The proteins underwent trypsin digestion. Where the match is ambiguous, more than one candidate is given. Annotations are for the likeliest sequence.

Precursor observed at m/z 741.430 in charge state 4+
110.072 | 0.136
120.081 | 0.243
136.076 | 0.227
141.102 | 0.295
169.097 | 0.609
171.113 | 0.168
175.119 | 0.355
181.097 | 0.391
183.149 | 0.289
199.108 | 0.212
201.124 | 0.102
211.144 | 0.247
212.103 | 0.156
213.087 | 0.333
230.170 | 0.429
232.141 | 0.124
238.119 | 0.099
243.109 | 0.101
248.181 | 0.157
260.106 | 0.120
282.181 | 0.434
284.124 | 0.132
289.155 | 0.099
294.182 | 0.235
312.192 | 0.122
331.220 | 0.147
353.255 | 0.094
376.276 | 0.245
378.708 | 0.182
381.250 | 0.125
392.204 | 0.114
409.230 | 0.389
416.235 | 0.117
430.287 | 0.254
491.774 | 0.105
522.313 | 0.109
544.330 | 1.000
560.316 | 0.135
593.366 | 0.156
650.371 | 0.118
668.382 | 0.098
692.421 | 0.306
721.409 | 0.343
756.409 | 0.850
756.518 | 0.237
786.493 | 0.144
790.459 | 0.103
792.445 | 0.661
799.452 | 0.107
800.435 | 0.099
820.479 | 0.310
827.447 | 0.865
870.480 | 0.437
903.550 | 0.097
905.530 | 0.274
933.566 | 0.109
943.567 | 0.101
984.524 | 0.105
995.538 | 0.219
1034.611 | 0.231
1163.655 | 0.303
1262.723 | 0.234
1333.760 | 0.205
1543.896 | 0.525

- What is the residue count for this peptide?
  Peptide length = 26 residues.

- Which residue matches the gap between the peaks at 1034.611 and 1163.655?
  The residue matching the gap of 129.044 is glutamate (E), residue mass 129.043.

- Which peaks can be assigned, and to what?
  m/z 175.12: y1+
m/z 409.23: y3+
m/z 522.31: y4+
m/z 692.42: y6+
m/z 820.48: y7+
m/z 933.57: y8+
m/z 1034.61: y9+
m/z 1163.66: y10+
m/z 1262.72: y11+
m/z 1333.76: y12+
m/z 1543.90: y14+
m/z 331.22: b1+
m/z 430.29: b2+
m/z 544.33: b3+
m/z 756.41: b5+
m/z 827.45: b6+
m/z 995.54: b8+
m/z 392.20: y3-NH3+
m/z 799.45: a6+
m/z 141.10: internal-AP-CO
m/z 169.10: internal-AP
m/z 171.11: internal-AV
m/z 181.10: internal-PT-H2O
m/z 183.15: internal-LP-CO
m/z 199.11: internal-PT
m/z 211.14: internal-LP
m/z 212.10: internal-NP
m/z 213.09: internal-PD
m/z 282.18: internal-PAL
m/z 284.12: internal-PDA
m/z 294.18: internal-LPT-H2O
m/z 312.19: internal-LPT
m/z 381.25: internal-PLAV
m/z 593.37: internal-PALPTL
m/z 110.07: immonium H
m/z 230.17: cleaved tag

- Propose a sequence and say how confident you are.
  - [+229.1629]-TVNPDAPALPTLPLAVETIQGLLPHR, 99%
Another precursor seems to contribute: [+229.1629]-VSFSAAIMQMGGQVLDLNPNVTQVGR, charge 4, m/z 741.15; its peaks: y2+ 232.14, y5+ 560.32, b4+ 650.37, b5+ 721.41, b6+ 792.45, y8+ 870.48, b7+ 905.53, y9+ 984.52